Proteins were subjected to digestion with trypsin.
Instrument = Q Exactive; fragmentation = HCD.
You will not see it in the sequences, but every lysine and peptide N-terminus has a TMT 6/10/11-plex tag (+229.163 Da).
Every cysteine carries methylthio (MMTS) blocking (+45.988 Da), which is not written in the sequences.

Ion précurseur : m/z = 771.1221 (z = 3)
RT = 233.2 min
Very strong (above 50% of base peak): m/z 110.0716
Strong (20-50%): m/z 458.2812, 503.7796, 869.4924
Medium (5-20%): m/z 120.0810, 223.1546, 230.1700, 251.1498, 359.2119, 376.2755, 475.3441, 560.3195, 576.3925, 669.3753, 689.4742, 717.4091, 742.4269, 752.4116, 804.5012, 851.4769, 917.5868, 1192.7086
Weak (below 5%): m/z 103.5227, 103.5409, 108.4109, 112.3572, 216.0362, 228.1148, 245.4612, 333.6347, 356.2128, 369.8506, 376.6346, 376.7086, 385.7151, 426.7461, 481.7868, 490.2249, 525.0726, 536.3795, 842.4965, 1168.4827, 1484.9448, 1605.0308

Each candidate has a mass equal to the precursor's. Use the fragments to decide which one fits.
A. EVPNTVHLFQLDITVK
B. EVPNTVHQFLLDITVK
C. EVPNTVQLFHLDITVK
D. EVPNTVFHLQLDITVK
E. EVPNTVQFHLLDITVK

Best fit: A

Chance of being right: 0.99
Peak identities: 110.0716 H immonium, 120.0810 F immonium, 223.1546 internal HL-CO, 230.1700 whole tag, 251.1498 internal HL, 359.2119 b1+, 376.2755 y1+, 458.2812 b2+, 475.3441 y2+, 503.7796 b7++, 560.3195 b8++, 576.3925 y3+, 669.3753 b4+, 689.4742 y4+, 752.4116 b5-H2O+, 804.5012 y5+, 851.4769 b6-H2O+, 869.4924 b6+, 917.5868 y6+, 1192.7086 y8+